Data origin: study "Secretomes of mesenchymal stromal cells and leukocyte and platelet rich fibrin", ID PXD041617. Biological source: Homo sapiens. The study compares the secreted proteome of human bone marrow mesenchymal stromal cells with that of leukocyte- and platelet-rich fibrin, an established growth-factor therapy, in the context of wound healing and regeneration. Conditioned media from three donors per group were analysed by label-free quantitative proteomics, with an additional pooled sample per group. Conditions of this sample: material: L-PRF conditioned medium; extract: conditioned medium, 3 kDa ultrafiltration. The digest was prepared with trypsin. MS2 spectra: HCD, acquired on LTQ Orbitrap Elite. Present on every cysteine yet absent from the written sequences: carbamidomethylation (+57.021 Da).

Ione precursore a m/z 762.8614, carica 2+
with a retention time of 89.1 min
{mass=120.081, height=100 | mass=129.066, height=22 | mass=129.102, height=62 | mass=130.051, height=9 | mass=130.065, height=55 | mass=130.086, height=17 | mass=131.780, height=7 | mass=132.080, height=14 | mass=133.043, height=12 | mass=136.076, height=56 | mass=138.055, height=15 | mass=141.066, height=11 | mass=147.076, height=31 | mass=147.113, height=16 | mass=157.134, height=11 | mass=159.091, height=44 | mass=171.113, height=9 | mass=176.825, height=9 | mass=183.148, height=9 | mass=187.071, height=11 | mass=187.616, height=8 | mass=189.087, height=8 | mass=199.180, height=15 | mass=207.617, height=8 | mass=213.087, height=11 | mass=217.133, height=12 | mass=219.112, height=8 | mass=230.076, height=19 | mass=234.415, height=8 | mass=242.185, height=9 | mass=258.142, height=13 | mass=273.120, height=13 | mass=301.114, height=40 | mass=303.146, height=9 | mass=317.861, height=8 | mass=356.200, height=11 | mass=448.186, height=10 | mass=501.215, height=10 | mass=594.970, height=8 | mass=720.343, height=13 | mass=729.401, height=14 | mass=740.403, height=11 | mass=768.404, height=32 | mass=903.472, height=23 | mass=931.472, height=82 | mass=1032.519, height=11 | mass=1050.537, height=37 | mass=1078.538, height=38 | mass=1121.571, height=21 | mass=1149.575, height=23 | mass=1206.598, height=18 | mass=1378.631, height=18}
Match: YRLTYAYFAGGDAG
Conf.: 0.90
PTMs: none; Monoisotopic mass: 1523.7045 Da; Error: +2.5 ppm; Share of listed intensity explained: 52%; Backbone bonds with an ion: 6 of 13; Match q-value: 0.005; Source protein: Fibrinogen gamma chain (FGG, P02679); Residues: 300-313; Species: Homo sapiens; Precursor neutral mass: 1523.708 Da
Assigned peaks:
  120.081 imm F
  129.066 y2-H2O
  136.076 imm Y
  147.076 y2
  187.071 internal-DA
  219.112 internal-FA
  230.076 internal-GGD
  301.114 y4-H2O
  303.146 b2-NH3
  768.404 b6
  903.472 a7
  931.472 b7
  1050.537 a8
  1078.538 b8
  1149.575 b9
  1206.598 b10
  1378.631 b12